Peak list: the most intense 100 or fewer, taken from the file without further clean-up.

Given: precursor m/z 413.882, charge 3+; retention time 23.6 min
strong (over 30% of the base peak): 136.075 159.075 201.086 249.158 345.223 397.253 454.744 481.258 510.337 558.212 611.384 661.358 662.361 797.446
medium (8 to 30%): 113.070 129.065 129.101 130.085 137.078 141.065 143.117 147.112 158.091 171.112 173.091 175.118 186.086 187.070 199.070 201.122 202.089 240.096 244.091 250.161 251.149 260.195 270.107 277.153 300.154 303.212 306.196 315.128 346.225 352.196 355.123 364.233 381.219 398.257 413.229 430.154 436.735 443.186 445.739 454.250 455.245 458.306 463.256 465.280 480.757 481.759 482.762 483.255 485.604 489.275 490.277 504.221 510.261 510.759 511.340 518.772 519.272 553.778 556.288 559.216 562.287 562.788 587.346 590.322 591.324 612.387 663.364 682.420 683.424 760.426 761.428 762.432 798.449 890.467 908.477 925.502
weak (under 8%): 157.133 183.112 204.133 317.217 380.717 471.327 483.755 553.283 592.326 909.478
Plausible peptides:
- [+57.0215]-AGEQDATIHLK (90%)
Explained intensity: 39%
Cleavages seen: 10 of 10
Protein: Neural cell adhesion molecule 1 (NCAM1, P13591)
Location: 293-303
Observed mass: 1238.624 Da
Peak identities:
- b1+, 129.065
- y1-H2O+, 129.101
- y1-NH3+, 130.085
- y1+, 147.112
- a2+, 158.091
- b2+, 186.086
- y2+, 260.195
- y5++, 306.196
- b3+, 315.128
- int. TIH, 352.196
- int. IHL, 364.233
- y3+, 397.253
- y3+ 13C, 398.257
- int. GEQD, 430.154
- b4+, 443.186
- y8-H2O++, 454.250
- y8-NH3++, 454.744
- y8-NH3++ 13C, 455.245
- y8++, 463.256
- int. TIHL, 465.280
- y4+, 510.337
- y4+ 13C, 511.340
- y9-H2O++, 518.772
- y9-H2O++ 13C, 519.272
- y10++, 556.288
- b5+, 558.212
- b5+ 13C, 559.216
- y5+, 611.384
- y5+ 13C, 612.387
- y6+, 682.420
- y6+ 13C, 683.424
- y7+, 797.446
- y7+ 13C, 798.449
- y8-NH3+, 908.477
- y8-NH3+ 13C, 909.478
- y8+, 925.502

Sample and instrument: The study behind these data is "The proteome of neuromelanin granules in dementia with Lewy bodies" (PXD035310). Sample from Homo sapiens. Proteolysis was carried out with trypsin. The measurements used Orbitrap Fusion Lumos as the mass spectrometer and HCD for fragmentation.